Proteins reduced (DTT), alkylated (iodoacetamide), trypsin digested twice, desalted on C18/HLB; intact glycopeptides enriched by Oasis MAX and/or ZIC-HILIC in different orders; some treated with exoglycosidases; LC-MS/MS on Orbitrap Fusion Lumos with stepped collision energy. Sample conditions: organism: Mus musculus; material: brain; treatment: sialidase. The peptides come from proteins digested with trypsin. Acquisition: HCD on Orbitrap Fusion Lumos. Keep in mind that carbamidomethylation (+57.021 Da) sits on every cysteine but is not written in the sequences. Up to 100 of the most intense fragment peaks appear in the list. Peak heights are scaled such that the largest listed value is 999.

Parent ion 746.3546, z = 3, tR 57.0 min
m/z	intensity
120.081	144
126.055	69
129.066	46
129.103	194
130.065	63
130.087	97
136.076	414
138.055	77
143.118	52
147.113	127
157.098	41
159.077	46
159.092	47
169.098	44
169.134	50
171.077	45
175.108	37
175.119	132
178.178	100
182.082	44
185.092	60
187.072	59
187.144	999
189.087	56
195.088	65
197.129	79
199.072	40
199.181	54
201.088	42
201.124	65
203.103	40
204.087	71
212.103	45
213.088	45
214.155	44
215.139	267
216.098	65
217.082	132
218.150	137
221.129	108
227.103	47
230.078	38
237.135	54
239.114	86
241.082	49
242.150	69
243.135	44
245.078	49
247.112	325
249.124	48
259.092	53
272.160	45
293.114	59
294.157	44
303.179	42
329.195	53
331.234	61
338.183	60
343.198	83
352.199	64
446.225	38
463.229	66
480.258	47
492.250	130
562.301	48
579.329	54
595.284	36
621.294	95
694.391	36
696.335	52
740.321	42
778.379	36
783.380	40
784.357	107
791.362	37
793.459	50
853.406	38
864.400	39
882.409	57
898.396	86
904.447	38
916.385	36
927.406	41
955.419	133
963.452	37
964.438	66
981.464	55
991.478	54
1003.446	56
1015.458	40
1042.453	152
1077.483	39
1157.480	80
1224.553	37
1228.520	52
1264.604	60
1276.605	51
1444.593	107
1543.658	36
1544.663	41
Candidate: no reliable match
Neutral mass: 2236.042 Da